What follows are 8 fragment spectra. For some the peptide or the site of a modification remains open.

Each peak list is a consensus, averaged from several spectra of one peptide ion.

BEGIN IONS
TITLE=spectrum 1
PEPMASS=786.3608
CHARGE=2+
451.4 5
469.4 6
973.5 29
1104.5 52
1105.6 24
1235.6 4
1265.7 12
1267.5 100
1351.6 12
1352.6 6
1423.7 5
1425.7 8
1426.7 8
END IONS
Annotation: y3+ at 469.4; y7+ at 973.5; y8+ at 1104.5; y3-H2O+ at 451.4; y8+ isotope at 1105.6
Call: (itraq8)-YMAC(cam)C(cam)LMYR - very strong, 99%
Modifications: an iTRAQ 8-plex tag on the N-terminus, carbamidomethylation on C4 and carbamidomethylation on C5

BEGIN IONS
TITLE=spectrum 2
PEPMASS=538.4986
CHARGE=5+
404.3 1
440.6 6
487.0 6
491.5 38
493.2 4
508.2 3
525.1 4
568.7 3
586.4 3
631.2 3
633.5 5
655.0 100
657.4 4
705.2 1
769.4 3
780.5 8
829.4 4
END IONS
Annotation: y12++ at 780.5; y16+++ at 655.0; b2+ at 493.2; b12-H2O++ at 769.4
Call: (itraq8)-MGYAPFSAPAEEAAISALK(itraq8)R - weak, 60%

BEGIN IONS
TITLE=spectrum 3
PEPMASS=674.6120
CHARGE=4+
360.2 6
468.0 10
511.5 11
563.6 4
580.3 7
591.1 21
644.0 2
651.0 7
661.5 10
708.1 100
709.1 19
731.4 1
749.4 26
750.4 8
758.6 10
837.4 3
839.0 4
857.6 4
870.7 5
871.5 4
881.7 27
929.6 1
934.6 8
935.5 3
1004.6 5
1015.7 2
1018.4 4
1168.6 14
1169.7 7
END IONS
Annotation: y8++ at 591.1; y10++ at 708.1; y13++ at 881.7; y15++ at 1018.4; b3+ at 661.5; b5+ at 934.6; b5++ at 468.0; b6++ at 511.5; b7+ at 1168.6; b10++ at 758.6; b6-NH3+ at 1004.6; b10-H2O++ at 749.4; b5+ isotope at 935.5; b7+ isotope at 1169.7
Call: (itraq8)-QVQ(deam)C(cam)ISFIAYK(itraq8)PPSFTEA - weak, 45%; or (itraq8)-Q(deam)VQC(cam)ISFIAYK(itraq8)PPSFTEA - weak, 45%
Too few site-determining ions to place the modification firmly.

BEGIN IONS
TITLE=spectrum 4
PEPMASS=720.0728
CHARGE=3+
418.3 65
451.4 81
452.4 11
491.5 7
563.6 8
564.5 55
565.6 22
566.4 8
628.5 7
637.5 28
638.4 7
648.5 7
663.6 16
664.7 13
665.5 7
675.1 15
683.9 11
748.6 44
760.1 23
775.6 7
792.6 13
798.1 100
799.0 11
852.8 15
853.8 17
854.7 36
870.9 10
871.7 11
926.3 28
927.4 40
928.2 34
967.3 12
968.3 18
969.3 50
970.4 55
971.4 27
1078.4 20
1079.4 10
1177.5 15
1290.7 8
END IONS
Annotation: y1+ at 451.4; y2+ at 564.5; y3+ at 663.6; y4+ at 792.6; y13++ at 870.9; b1+ at 418.3; b3+ at 628.5; b9++ at 648.5; b11++ at 748.6; b12++ at 798.1; b13++ at 854.7; b10-H2O++ at 675.1; y1+ isotope at 452.4; y2+ isotope at 565.6
Call: (itraq8)-LPLFGC(cam)TDSAQ(deam)VLK(itraq8) - very strong, 99%
Modifications: an iTRAQ 8-plex tag on the N-terminus, carbamidomethylation on C6, deamidation on Q11 and an iTRAQ 8-plex tag on K14

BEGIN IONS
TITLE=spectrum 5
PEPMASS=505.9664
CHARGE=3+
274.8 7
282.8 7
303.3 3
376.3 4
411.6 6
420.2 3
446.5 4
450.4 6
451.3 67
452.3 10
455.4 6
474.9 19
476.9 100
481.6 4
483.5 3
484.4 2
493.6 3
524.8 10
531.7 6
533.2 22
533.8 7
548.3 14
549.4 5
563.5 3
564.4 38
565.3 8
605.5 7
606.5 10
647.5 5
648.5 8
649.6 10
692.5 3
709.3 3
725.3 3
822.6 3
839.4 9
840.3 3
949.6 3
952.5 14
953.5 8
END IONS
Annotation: y1+ at 451.3; y2+ at 564.4; y2++ at 282.8; b1+ at 376.3; b4+ at 725.3; b5+ at 839.4; b5++ at 420.2; b6+ at 952.5; b6++ at 476.9; b7++ at 533.2; y1+ isotope at 452.3; y2+ isotope at 565.3; b5+ isotope at 840.3; b6+ isotope at 953.5
Call: (itraq8)-AMSMNLLK(itraq8) - very strong, 99%
Modifications: an iTRAQ 8-plex tag on the N-terminus and an iTRAQ 8-plex tag on K8; Source protein: Glyoxylate/succinic semialdehyde reductase 1 (GLYR1, Q9LSV0)

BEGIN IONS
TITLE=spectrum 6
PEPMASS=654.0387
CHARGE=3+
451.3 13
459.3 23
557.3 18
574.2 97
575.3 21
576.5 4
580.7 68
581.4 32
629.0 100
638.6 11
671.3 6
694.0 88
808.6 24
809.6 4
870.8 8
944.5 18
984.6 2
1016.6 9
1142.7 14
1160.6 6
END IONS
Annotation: y4+ at 459.3; y5+ at 574.2; y8++ at 451.3; y9+ at 1016.6; b6+ at 944.5; b8+ at 1160.6; b8++ at 580.7; b10++ at 694.0; b12++ at 808.6; y5-NH3+ at 557.3; b8-H2O+ at 1142.7; y5+ isotope at 575.3
Call: (itraq8)-LVQEAVDTLLDNGIR - strong, 90%
Modifications: an iTRAQ 8-plex tag on the N-terminus; Source protein: DNA-directed RNA polymerase subunit beta' (rpoC1, P56763)

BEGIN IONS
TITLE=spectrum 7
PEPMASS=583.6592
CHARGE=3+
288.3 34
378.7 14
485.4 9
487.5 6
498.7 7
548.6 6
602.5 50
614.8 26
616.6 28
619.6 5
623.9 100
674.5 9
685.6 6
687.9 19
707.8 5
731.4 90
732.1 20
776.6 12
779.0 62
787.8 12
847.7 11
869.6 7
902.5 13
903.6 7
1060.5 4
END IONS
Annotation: y2+ at 288.3; y5+ at 602.5; y9+ at 902.5; y10++ at 487.5; b3+ at 616.6; b4+ at 776.6; b5+ at 847.7; b10++ at 623.9; b11++ at 687.9; b12++ at 731.4; b13++ at 787.8; y4-H2O+ at 485.4; b10-H2O++ at 614.8; b13-H2O++ at 779.0; y9+ isotope at 903.6
Call: (itraq8)-LVVC(cam)AGDGAVQSLR - strong, 90%
Modifications: an iTRAQ 8-plex tag on the N-terminus and carbamidomethylation on C4; Source protein: Probable inactive shikimate kinase like 1, chloroplastic (SKL1, Q9LW20)

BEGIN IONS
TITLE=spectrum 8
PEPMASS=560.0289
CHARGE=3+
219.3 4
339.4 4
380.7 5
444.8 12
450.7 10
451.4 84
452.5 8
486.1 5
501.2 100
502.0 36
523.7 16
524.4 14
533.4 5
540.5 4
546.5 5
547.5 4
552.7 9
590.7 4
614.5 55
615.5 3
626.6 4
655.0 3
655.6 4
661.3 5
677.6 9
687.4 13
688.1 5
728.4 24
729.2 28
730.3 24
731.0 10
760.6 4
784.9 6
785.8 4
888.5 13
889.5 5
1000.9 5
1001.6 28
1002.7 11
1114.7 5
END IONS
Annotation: y1+ at 451.4; y3+ at 677.6; y3++ at 339.4; b2+ at 533.4; b3+ at 661.3; b4+ at 760.6; b4++ at 380.7; b5+ at 888.5; b5++ at 444.8; b6+ at 1001.6; b6++ at 501.2; b7+ at 1114.7; b8++ at 614.5; y1+ isotope at 452.5; b5+ isotope at 889.5; b6+ isotope at 1002.7
Call: (itraq8)-LDQVQLLLK(itraq8) - very strong, 99%
Modifications: an iTRAQ 8-plex tag on the N-terminus and an iTRAQ 8-plex tag on K9; Source protein: Probable 2,3-bisphosphoglycerate-independent phosphoglycerate mutase 2 (PGM2, Q9M9K1)

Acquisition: The analysed material came from Arabidopsis thaliana. Precursor fragmentation: CID. Fragment masses are of low resolution, good to about 0.5 m/z.